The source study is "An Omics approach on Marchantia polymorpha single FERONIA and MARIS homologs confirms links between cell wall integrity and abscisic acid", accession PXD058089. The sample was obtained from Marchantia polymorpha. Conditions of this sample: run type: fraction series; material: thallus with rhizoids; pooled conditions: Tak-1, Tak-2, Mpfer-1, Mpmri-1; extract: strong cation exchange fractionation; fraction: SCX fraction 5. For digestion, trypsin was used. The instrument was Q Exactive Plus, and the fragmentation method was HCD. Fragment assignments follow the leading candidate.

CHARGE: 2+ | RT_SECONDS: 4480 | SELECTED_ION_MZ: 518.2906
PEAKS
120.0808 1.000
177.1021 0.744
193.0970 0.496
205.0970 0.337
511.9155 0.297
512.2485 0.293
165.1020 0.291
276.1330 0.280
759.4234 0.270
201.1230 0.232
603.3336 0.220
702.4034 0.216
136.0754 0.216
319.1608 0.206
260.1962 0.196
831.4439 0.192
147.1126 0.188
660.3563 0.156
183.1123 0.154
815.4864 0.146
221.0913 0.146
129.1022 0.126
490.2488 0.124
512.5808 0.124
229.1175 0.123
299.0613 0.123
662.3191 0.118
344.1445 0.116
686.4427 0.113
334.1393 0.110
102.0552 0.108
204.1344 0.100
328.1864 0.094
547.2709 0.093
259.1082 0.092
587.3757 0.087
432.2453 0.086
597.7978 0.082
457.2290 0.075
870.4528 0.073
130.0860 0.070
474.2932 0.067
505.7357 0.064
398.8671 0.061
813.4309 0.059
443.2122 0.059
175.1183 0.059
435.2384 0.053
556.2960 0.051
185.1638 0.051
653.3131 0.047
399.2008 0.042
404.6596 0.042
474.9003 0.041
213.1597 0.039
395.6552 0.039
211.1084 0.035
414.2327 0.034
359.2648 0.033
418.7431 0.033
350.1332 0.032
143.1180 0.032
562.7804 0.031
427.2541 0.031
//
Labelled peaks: 147.1126: y1 +K; 260.1962: y2 +I; 359.2648: y3 +V; 474.2932: y4 +D; 587.3757: y5 +I; 686.4427: y6 +V; 815.4864: y7 +E; 221.0913: b2 +GY; 350.1332: b3 +E; 129.1022: y1-H2O; 130.0860: y1-NH3; 193.0970: a2; 102.0552: imm(E); 136.0754: imm(Y)
Candidates:
1. GYEVIDVIK (prob. 0.99)
Modified residues: none
Theoretical neutral mass: 1034.5648 Da
Mass error: +1.8 ppm
Backbone bonds with an ion: 7 of 8
From protein: Peroxidase (AXG93_2956s1350, A0A176WD29)